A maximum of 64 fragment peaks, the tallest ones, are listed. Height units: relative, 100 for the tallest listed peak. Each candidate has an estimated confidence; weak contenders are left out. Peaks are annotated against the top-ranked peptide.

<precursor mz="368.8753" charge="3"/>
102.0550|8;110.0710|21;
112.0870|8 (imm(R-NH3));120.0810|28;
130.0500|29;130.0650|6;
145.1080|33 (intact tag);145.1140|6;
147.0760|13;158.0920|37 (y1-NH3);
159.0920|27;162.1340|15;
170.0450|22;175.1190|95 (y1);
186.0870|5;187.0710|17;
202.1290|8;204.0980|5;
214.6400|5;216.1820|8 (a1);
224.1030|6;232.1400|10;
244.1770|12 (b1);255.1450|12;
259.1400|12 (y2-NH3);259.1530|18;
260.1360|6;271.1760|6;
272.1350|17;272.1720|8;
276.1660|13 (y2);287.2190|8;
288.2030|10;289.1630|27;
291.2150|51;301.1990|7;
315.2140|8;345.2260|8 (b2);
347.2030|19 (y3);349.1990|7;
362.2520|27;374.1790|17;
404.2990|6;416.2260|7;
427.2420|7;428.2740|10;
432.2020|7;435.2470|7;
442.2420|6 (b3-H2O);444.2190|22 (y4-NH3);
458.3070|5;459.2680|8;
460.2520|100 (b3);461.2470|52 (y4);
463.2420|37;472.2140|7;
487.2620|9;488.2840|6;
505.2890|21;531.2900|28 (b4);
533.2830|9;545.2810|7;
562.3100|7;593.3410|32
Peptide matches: {"[iTRAQ4plex]-VTDALNATR": "firm"}
Modifications: an iTRAQ 4-plex tag on the N-terminus | Formula: C43[13C]3H81N14[15N]O16 | Backbone bonds with an ion: 8 of 8 | Protein match: 60 kDa heat shock protein, mitochondrial (Hspd1, P63038) | Protein's organism: Mus musculus | Stretches of unproven order: none

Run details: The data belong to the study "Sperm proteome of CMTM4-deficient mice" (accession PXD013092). Organism(s): Mus musculus. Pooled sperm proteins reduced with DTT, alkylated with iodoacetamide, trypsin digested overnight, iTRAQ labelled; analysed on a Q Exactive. The peptides result from digestion with trypsin. Acquired on Q Exactive.